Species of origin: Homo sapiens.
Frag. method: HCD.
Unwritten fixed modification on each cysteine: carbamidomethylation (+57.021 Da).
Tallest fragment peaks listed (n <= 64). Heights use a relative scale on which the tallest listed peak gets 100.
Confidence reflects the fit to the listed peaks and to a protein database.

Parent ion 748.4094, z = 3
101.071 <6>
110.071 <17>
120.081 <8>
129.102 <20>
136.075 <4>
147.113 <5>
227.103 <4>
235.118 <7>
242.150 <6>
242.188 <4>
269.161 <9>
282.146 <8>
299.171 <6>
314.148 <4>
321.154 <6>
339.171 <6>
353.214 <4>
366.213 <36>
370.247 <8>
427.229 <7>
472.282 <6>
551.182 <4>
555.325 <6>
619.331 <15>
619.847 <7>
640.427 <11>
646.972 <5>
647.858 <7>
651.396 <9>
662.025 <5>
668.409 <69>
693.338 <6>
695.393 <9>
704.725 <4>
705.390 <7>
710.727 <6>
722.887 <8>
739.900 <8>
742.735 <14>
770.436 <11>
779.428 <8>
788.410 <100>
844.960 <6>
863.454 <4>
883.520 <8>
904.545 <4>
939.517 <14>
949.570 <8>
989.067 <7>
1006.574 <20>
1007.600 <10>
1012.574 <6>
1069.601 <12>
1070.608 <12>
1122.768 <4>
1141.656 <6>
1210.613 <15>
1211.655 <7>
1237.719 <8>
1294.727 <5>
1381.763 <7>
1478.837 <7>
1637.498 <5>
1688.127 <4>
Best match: KLQQGIPPSGPAGELKFEPHI
Probability correct: 90%
Modifications: none; Cleavages seen: 11 of 20; Measured neutral mass: 2242.206 Da; Order taken from the database: K1-L2, Q4-G5, P8-S9, P11-E14, K16-E18, H20-I21
Ion assignments:
101.071 <6> (immonium Q)
110.071 <17> (immonium H)
120.081 <8> (immonium F)
129.102 <20> (unassigned)
136.075 <4> (unassigned)
147.113 <5> (unassigned)
227.103 <4> (internal EP)
235.118 <7> (internal PH)
242.150 <6> (internal LQ)
242.188 <4> (b2)
269.161 <9> (y2)
282.146 <8> (internal PPS)
299.171 <6> (internal QGI)
314.148 <4> (internal QQG)
321.154 <6> (unassigned)
339.171 <6> (internal PPSG)
353.214 <4> (b3-17)
366.213 <36> (y3)
370.247 <8> (b3)
427.229 <7> (internal LQQG)
472.282 <6> (unassigned)
551.182 <4> (unassigned)
555.325 <6> (b5)
619.331 <15> (y11^2)
619.847 <7> (unassigned)
640.427 <11> (unassigned)
646.972 <5> (unassigned)
647.858 <7> (y12^2)
651.396 <9> (b6-17)
662.025 <5> (unassigned)
668.409 <69> (b6)
693.338 <6> (unassigned)
695.393 <9> (unassigned)
704.725 <4> (unassigned)
705.390 <7> (unassigned)
710.727 <6> (unassigned)
722.887 <8> (unassigned)
739.900 <8> (y14^2)
742.735 <14> (prec-17^3)
770.436 <11> (y6)
779.428 <8> (unassigned)
788.410 <100> (y15^2)
844.960 <6> (y16^2)
863.454 <4> (unassigned)
883.520 <8> (y7)
904.545 <4> (unassigned)
939.517 <14> (b18^2)
949.570 <8> (b9)
989.067 <7> (unassigned)
1006.574 <20> (b10)
1007.600 <10> (unassigned)
1012.574 <6> (unassigned)
1069.601 <12> (unassigned)
1070.608 <12> (unassigned)
1122.768 <4> (unassigned)
1141.656 <6> (unassigned)
1210.613 <15> (unassigned)
1211.655 <7> (unassigned)
1237.719 <8> (unassigned)
1294.727 <5> (unassigned)
1381.763 <7> (unassigned)
1478.837 <7> (unassigned)
1637.498 <5> (unassigned)
1688.127 <4> (unassigned)